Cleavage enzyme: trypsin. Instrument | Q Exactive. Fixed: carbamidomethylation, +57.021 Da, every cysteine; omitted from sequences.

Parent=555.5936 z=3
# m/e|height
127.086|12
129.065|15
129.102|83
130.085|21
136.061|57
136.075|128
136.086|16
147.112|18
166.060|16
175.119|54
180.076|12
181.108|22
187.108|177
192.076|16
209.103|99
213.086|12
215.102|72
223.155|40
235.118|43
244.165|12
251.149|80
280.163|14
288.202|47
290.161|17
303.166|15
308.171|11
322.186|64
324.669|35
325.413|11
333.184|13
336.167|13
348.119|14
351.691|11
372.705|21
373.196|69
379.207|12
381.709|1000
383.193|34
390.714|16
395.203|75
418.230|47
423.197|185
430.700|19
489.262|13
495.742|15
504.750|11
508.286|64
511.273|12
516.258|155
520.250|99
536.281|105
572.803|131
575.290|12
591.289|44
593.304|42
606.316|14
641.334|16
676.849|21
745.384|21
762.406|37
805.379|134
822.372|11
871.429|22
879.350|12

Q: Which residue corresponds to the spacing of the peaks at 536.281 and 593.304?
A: A residue mass of 57.021, that of glycine (G), matches the observed gap of 57.023.

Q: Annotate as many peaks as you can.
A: y1 = 175.119; internal-AH-CO = 181.108; a2 = 187.108; internal-AH = 209.103; internal-PD = 213.086; b2 = 215.102; internal-HL-CO = 223.155; internal-PH = 235.118; internal-HL = 251.149; internal-VAH = 308.171; internal-AHL = 322.186; y5-H3PO4(2+) = 333.184; internal-AHLG = 379.207; y6-H3PO4(2+) = 381.709; internal-LGPD = 383.193; a4 = 395.203; b4 = 423.197; y6(2+) = 430.700; a5 = 508.286; y9-H3PO4(2+) = 516.258; b10(2+) = 520.250; b5 = 536.281; y10-H3PO4(2+) = 572.803; b6-H2O = 575.290; b6 = 593.304; y11-H3PO4(2+) = 641.334; y12-H3PO4(2+) = 676.849; y6-H3PO4 = 762.406; b8 = 805.379

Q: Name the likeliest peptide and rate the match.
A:
1) DVAHLGPDPHRQS(+79.97)R (almost certain, 99%)